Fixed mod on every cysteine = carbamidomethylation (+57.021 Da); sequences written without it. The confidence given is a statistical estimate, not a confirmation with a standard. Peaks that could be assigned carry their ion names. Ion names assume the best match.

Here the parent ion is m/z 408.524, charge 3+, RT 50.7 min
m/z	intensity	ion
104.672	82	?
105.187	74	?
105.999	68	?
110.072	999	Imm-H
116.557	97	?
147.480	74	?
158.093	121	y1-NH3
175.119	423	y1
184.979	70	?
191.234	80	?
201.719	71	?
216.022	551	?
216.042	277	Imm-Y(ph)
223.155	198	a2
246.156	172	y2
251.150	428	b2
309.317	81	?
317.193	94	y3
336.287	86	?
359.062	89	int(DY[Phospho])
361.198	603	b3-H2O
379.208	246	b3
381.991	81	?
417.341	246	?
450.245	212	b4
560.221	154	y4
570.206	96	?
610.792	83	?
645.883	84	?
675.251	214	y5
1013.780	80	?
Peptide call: HLQAVDY[Phospho]AAR
Confidence: 99%
Mods: phosphorylation on Y7
Intensity explained: 68%
Bonds covered: 8 of 9
Taxon: Mus musculus
Precursor neutral mass: 1222.550 Da

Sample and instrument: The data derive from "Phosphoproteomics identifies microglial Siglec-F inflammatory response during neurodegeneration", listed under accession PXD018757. Sample from Mus musculus. Conditions of this sample: method: TMT labelled, phosphopeptide enrichment, LC-MS/MS; extract: phosphotyrosine enrichment. enzyme=trypsin. The fragmentation method was HCD.